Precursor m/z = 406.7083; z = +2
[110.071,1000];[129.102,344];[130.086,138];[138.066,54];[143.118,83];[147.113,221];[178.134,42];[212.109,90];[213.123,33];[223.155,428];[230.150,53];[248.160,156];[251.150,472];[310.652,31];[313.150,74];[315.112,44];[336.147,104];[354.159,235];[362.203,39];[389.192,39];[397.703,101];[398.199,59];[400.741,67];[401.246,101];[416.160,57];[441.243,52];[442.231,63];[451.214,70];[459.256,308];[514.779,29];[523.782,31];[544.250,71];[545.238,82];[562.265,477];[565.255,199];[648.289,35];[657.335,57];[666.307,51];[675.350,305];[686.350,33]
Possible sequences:
* HLCPNTK | confident
Precursor mass error: +1.2 ppm
Intensity explained: 88%
Bond coverage: 6 of 6
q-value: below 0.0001
Peak identities:
y1 147.11
y2 248.16
y3 362.20
y4 459.26
y5 562.27
y6 675.35
b2 251.15
b3 354.16
b4 451.21
b5 565.26
b6 666.31
y1-H2O 129.10
y1-NH3 130.09
y2-H2O 230.15
y4-H2O 441.24
y4-NH3 442.23
y5-H2O 544.25
y5-NH3 545.24
y6-H2O 657.34
b3-H2O 336.15
b6-H2O 648.29
a2 223.16
precursor-H2O^2 397.70
internal PNT 313.15
internal CPN 315.11
internal CPNT 416.16
imm H 110.07

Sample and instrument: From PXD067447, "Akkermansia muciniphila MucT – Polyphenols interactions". This sample is of Akkermansia muciniphila ATCC BAA-835 origin. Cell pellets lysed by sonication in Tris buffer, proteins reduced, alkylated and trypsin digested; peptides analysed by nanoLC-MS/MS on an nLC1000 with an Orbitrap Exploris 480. Recorded for this sample: strain: MucT (ATCC BAA-835); material: cells; medium: basal medium; treatment: vehicle control; time: 21 h. Enzyme used for proteolysis: trypsin. Instrument used: Orbitrap Exploris 480. Fragmentation used: HCD.